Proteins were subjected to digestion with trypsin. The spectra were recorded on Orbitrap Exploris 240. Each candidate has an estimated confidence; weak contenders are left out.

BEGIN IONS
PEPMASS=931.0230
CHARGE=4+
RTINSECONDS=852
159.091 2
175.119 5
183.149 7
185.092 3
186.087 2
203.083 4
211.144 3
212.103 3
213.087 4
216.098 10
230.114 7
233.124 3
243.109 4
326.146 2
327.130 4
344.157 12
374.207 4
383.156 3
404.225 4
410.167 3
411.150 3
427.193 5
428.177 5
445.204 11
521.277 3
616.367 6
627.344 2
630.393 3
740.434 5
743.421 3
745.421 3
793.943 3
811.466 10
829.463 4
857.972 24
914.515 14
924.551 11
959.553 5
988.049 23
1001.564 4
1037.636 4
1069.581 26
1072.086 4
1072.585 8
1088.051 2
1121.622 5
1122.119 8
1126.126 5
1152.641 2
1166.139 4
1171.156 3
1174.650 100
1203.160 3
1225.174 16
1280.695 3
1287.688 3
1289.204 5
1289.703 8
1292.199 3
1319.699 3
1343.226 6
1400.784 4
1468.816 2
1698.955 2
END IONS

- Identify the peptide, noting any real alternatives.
  KAQLADIAILTGGQVVSEEVGLKLDNVTLDLLGTAR
Estimated confidence: firm, 99%

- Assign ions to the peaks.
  [(175.119, "y1"), (212.103, "int. GTA-H2O"), (216.098, "int. TGG"), (230.114, "int. GTA"), (243.109, "int. GGQ"), (344.157, "int. TGGQ"), (404.225, "y4"), (627.344, "b6"), (630.393, "y6"), (740.434, "b7"), (745.421, "y7"), (811.466, "b8"), (924.551, "b9"), (959.553, "y9"), (1037.636, "b10"), (1072.086, "y20++"), (1072.585, "y20++ 13C"), (1121.622, "y21++"), (1122.119, "y21++ 13C"), (1152.641, "b23-NH3++"), (1171.156, "y22++"), (1174.650, "y34+++"), (1287.688, "y12"), (1292.199, "y25++"), (1400.784, "y13"), (1698.955, "y16")]

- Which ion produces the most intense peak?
  For m/z 1174.650, the assignment is y34+++: the last 34 residues (QLADIAILTGGQVVSEEVGLKLDNVTLDLLGTAR), charge 3+.

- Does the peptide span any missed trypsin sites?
  2 missed: after K1 and K23.